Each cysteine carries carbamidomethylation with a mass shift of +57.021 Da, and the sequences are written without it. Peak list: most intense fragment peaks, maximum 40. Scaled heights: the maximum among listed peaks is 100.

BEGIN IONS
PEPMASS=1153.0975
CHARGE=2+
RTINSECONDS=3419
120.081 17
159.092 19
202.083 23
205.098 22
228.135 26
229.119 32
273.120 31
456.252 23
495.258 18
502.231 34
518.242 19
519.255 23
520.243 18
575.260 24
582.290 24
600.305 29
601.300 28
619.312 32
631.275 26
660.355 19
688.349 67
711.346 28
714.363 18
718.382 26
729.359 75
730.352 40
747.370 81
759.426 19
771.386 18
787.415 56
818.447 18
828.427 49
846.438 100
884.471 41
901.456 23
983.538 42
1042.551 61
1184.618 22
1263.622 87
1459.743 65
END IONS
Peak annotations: {"immonium F": 120.081, "immonium W": 159.092, "int. NS": 202.083, "y1": 205.098, "int. VQ": 228.135, "b2": 229.119, "int. QGS": 273.120, "b4": 456.252, "b5-H2O": 495.258, "int. PSFW": 518.242, "int. PSFWG": 575.260, "b6-H2O": 582.290, "b6": 600.305, "int. PSFWGL": 688.349, "int. PVPSFW": 714.363, "b7-H2O": 729.359, "b7-NH3": 730.352, "b7": 747.370, "a8": 818.447, "b8-H2O": 828.427, "b8": 846.438, "b10": 1042.551, "y11": 1263.622, "y13": 1459.743}
Proposed sequence: EVVQGSFVPVPSFWGLVNSAW (confidence 90%)
Theoretical neutral mass: 2304.1579 Da; Precursor mass error: +9.8 ppm; Share of listed intensity explained: 68%; From protein: Carbonic anhydrase-related protein 10 (CA10, Q9NS85); Species: Homo sapiens; Residues the ladder does not order: E1-V2, V3-Q4, G5-S6, P9-V10, P11-A20

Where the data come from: The sample was prepared from Homo sapiens. Ions fragmented via HCD.